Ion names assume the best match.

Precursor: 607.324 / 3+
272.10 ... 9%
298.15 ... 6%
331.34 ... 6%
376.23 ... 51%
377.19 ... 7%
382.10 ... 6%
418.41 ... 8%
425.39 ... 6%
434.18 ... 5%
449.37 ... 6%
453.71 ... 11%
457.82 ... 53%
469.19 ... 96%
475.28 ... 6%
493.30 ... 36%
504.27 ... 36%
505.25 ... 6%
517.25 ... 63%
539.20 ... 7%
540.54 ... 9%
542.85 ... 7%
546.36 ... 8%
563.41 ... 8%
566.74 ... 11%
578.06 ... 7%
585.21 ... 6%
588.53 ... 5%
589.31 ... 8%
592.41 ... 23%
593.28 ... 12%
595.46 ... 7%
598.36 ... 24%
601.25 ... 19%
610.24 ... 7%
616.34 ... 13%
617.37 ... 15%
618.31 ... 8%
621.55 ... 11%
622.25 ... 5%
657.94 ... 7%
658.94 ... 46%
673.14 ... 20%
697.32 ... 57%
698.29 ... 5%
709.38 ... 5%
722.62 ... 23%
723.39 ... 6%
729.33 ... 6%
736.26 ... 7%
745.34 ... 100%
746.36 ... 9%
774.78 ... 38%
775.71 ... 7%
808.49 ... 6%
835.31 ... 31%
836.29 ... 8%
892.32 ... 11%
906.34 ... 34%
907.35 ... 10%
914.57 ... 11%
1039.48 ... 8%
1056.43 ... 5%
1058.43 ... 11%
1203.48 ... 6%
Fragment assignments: 376.23 = y(1) | 377.19 = y(1) 13C | 382.10 = b(3) | 418.41 = b(7)^2 | 453.71 = b(8)^2 | 457.82 = y(6)^2 | 493.30 = y(7)^2 | 504.27 = y(2) | 505.25 = y(2) 13C | 542.85 = y(8)^2 | 566.74 = b(10)^2 | 601.25 = precursor-H2O^3 | 617.37 = y(3) | 658.94 = b(12)^2 | 722.62 = b(13)^2 | 736.26 = b(6) | 835.31 = b(7) | 836.29 = b(7) 13C | 906.34 = b(8) | 907.35 = b(8) 13C | 914.57 = y(6) | 1203.48 = b(11)
Best candidate: M[+15.9949]YAPAWVAPEALQK[+229.1629] (confidence 0.85); alternatively MYAP[+15.9949]AWVAPEALQK[+229.1629] (confidence 0.10)
Modified residues: oxidation on M1 and a TMT 6/10/11-plex tag on K14
Elemental formula: C82[13C]4H131N18[15N]O22S
Theoretical neutral mass: 1818.9541 Da
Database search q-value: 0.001
Measured neutral mass: 1818.950 Da

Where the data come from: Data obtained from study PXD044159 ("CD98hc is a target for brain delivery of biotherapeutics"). Taxon: Homo sapiens. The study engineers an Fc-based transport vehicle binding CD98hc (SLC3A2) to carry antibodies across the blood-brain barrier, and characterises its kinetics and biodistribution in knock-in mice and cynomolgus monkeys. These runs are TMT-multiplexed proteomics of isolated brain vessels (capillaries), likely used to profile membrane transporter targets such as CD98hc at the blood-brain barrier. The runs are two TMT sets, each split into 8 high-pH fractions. Cleaved with trypsin. MS/MS on Orbitrap Fusion, fragmentation by CID. The fragment scans are low resolution (about ±0.5 m/z).